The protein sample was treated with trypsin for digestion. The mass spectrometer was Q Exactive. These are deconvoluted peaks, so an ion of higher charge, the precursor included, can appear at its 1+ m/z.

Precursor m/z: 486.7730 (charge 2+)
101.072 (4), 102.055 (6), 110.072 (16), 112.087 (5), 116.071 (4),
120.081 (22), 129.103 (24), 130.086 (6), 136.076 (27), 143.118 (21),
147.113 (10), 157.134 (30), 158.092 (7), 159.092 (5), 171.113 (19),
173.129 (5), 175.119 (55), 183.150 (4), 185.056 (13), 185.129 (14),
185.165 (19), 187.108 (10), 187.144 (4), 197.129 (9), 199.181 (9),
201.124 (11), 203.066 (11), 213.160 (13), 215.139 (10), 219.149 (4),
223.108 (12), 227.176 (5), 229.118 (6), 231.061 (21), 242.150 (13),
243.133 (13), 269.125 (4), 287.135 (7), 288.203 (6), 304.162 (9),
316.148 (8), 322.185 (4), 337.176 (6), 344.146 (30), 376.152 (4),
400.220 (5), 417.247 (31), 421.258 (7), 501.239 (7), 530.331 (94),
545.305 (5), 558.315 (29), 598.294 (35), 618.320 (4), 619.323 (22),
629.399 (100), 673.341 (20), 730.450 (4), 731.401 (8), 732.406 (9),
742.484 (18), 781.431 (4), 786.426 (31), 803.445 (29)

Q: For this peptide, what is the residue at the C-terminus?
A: Arginine, symbol R.

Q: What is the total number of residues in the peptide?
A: Number of residues: 8.

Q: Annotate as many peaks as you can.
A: 102.055 (immonium E) | 112.087 (immonium R-NH3) | 158.092 (y1-NH3) | 175.119 (y1) | 203.066 (a2) | 231.061 (b2) | 287.135 (y2-NH3) | 304.162 (y2) | 316.148 (a3) | 344.146 (b3) | 400.220 (y3-NH3) | 417.247 (y3) | 530.331 (y4) | 629.399 (y5) | 742.484 (y6)

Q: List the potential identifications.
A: DDIVLIER 0.99

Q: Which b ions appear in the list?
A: b2 and b3.

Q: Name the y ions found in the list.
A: y1, y2, y3, y4, y5 and y6.